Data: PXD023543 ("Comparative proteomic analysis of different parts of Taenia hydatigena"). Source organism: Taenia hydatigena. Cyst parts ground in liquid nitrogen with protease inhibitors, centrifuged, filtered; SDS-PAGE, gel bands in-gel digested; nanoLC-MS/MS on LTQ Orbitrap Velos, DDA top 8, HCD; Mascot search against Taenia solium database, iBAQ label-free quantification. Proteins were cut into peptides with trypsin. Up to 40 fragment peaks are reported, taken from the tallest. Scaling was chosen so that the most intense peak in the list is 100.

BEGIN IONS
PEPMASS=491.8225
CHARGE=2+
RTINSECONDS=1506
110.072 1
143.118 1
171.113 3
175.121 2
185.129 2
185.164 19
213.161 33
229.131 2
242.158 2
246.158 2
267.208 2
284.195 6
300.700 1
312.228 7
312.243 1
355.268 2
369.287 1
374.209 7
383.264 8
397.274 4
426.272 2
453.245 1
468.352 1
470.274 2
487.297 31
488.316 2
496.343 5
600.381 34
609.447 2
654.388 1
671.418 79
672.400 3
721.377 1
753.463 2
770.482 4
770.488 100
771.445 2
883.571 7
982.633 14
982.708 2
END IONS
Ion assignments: int(VA-CO) at 143.118 | int(VA) at 171.113 | y1 at 175.121 | int(AI) at 185.129 | a2 at 185.164 | b2 at 213.161 | y2-NH3 at 229.131 | y2 at 246.158 | int(LVA) at 284.195 | y5++ at 300.700 | b3 at 312.228 | a4 at 355.268 | y3 at 374.209 | b4 at 383.264 | int(AILQ) at 426.272 | a5 at 468.352 | y4-NH3 at 470.274 | y4 at 487.297 | b5 at 496.343 | y5 at 600.381 | y6-NH3 at 654.388 | y6 at 671.418 | y7-NH3 at 753.463 | y7 at 770.488 | y8 at 883.571 | p at 982.633
First choice: VLVAILQAR
Confidence: 0.65
Alternatives: VLVALLQAR 0.30